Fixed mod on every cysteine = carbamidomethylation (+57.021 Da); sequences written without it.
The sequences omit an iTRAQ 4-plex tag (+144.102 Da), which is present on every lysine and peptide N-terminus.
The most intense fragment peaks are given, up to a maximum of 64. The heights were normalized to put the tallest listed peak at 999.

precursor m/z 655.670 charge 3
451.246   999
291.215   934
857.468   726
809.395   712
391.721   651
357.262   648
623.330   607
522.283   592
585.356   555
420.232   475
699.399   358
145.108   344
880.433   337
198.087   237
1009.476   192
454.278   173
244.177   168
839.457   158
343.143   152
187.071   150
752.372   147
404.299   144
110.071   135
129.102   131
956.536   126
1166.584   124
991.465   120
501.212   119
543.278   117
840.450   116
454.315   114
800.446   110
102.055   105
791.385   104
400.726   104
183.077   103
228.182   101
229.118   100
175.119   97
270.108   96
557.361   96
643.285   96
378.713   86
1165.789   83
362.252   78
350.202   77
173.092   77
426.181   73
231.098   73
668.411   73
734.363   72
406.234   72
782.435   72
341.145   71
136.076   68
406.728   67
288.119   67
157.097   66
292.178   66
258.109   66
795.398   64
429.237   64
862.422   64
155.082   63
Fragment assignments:
ion	m/z
y1 +K	291.215
y2 +C	451.246
y3 +A	522.283
y4 +T	623.330
y5 +E	752.372
y6 +G	809.395
y7 +A	880.433
y8 +E	1009.476
b1 +V	244.177
b2 +L	357.262
b3 +P	454.315
b4 +M	585.356
b5 +N	699.399
b6 +T	800.446
b7 +G	857.468
b8 +V	956.536
y5-H2O	734.363
y6-H2O	791.385
y7-H2O	862.422
y8-H2O	991.465
b6-H2O	782.435
b7-H2O	839.457
a4	557.361
internal GV-CO	129.102
internal TA-H2O	155.082
internal GV	157.097
internal TA	173.092
internal GE	187.071
internal VE	229.118
internal ET	231.098
internal EAG	258.109
internal GET-H2O	270.108
internal GET	288.119
internal PMN	343.143
internal PMNTG	501.212
imm(E)	102.055
intact tag	145.108
Top hit: VLPMNTGVEAGETACK
Match probability: 99%
Theoretical neutral mass: 1963.9951 Da
Bond coverage: 15 of 15
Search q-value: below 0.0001
Neutral mass: 1963.988 Da
Residues whose order the peaks leave open: none

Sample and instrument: The material is from Mus musculus. Sample conditions: material: sperm; itraq mix: Cmtm4 knockout and wild type. The proteins were cleaved with trypsin. Mass spectrometer: Q Exactive.